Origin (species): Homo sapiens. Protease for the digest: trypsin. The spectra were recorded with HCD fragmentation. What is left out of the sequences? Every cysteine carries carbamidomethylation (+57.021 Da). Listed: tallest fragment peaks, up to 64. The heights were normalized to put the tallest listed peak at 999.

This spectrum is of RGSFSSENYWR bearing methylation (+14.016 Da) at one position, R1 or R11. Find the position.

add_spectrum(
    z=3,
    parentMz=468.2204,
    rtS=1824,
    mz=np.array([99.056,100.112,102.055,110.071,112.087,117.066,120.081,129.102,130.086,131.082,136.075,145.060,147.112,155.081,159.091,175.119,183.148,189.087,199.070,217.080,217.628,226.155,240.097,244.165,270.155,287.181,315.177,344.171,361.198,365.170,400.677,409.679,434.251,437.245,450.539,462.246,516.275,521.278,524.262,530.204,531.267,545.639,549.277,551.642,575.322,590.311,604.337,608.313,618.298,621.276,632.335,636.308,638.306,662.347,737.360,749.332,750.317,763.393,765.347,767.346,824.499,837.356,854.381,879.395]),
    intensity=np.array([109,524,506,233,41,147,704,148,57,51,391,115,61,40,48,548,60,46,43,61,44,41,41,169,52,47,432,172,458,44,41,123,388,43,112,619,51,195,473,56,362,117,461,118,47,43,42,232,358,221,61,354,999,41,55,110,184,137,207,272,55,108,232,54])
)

The site is R1, and the peptide is written R[Methyl]GSFSSENYWR. y1 at 175.119, b4 at 462.246 and y4 at 638.306 will fit R1 but will not fit R11.

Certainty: very strong, 99%
Matched peaks:
102.055  imm. E
112.087  imm. R-NH3
117.066  GS-CO internal
120.081  imm. F
136.075  imm. Y
145.060  GS internal
159.091  imm. W
175.119  y1
189.087  SE-CO internal
199.070  SE-H2O internal
217.080  SE internal
287.181  a3
315.177  b3
344.171  y2-NH3
361.198  y2
434.251  a4
462.246  b4
524.262  y3
531.267  b5-H2O
549.277  b5
608.313  a6
618.298  b6-H2O
621.276  y4-NH3
636.308  b6
638.306  y4
737.360  a7
749.332  y5-H2O
750.317  y5-NH3
765.347  b7
767.346  y5
837.356  y6-NH3
854.381  y6
879.395  b8